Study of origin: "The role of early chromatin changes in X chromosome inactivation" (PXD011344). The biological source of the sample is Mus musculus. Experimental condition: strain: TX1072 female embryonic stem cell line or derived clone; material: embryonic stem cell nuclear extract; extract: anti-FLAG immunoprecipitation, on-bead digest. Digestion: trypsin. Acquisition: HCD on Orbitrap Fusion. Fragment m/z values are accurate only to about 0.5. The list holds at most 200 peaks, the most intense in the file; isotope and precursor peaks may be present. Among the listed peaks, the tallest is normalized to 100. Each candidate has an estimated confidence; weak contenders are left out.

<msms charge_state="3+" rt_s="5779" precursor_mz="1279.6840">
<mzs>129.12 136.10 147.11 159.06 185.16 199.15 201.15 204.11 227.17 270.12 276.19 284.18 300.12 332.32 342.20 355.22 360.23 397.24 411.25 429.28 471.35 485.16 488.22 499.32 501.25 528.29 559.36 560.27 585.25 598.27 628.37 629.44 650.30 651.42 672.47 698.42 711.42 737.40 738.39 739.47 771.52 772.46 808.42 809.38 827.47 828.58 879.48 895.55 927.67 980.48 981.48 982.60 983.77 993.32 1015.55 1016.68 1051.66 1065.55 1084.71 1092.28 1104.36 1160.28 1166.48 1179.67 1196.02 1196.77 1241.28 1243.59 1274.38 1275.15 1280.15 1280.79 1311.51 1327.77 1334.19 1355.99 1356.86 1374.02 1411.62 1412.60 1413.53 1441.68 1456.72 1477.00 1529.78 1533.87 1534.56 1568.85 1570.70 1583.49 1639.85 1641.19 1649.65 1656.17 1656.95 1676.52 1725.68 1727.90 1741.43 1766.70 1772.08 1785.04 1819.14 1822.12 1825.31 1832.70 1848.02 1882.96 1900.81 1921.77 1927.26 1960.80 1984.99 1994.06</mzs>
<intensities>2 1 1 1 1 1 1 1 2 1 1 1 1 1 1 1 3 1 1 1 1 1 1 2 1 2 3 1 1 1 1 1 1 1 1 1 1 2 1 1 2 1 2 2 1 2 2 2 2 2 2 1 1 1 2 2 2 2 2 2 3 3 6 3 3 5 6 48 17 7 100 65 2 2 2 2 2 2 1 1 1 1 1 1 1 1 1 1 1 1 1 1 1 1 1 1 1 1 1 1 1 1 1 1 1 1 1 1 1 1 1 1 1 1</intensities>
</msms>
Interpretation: ILDSVGIEADDDRLNKVISELNGKNIEDVIAQGVGK (99%)
Mods: none | Chemical formula: C164H278N46O59 | Theoretical neutral mass: 3836.0167 Da | Precursor mass error: +3.5 ppm | Intensity explained: 22% | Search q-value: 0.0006 | Precursor neutral mass: 3836.030 Da
Fragment assignments:
* 147.11 = y1
* 204.11 = y2
* 360.23 = y4
* 488.22 = y5
* 559.36 = y6
* 672.47 = y7
* 771.52 = y8
* 1015.55 = y10
* 227.17 = b2
* 429.28 = b4
* 528.29 = b5
* 585.25 = b6
* 827.47 = b8
* 1243.59 = b12
* 1092.28 = b20++
* 129.12 = y1-H2O
* 411.25 = b4-H2O
* 809.38 = b8-H2O
* 1196.77 = b22-H2O++
* 199.15 = a2
* 560.27 = y6 isotope